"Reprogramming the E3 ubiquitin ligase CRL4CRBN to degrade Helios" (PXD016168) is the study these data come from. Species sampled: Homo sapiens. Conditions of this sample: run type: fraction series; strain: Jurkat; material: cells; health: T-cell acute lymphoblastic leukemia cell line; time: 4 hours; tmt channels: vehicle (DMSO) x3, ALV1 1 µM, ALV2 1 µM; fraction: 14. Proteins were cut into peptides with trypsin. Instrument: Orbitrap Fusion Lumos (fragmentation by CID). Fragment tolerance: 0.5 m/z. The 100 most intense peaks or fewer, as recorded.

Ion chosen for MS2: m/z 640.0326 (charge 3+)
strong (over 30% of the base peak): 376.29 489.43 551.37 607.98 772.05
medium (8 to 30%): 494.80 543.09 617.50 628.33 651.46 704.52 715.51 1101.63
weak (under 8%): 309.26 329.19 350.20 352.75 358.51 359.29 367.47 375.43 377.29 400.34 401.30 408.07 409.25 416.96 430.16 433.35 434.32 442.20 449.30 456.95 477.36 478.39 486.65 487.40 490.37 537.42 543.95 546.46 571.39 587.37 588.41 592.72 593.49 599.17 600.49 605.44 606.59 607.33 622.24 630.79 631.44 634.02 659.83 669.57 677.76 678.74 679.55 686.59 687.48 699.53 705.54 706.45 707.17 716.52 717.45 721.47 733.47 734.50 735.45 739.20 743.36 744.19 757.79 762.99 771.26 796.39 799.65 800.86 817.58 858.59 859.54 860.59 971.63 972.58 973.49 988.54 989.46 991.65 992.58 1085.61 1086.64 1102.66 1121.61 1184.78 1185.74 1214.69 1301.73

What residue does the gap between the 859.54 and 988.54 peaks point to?
Gap: 129.00 | Match: glutamate (E) | Residue mass: 129.04

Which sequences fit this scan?
[+229.1629]-LNNQC[+57.0215]ELLSQLK[+229.1629]
Chance of being right: 99%

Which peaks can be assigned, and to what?
376.29 (y1) | 489.43 (y2) | 617.50 (y3) | 704.52 (y4) | 352.75 (y4++) | 817.58 (y5) | 699.53 (b4) | 859.54 (b5) | 988.54 (b6) | 494.80 (b6++) | 1101.63 (b7) | 551.37 (b7++) | 1214.69 (b8) | 607.98 (b8++) | 651.46 (b9++) | 715.51 (b10++) | 772.05 (b11++) | 686.59 (y4-H2O) | 706.45 (b10-H2O++) | 762.99 (b11-H2O++) | 377.29 (y1 13C) | 490.37 (y2 13C) | 705.54 (y4 13C) | 860.59 (b5 13C) | 989.46 (b6 13C) | 1102.66 (b7 13C)

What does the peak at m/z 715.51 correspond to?
The ion b10++ accounts for m/z 715.51: the first 10 residues (LNNQCELLSQ), charge 2+.

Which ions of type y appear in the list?
y1, y2, y3, y4 and y5.

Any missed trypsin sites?
Zero.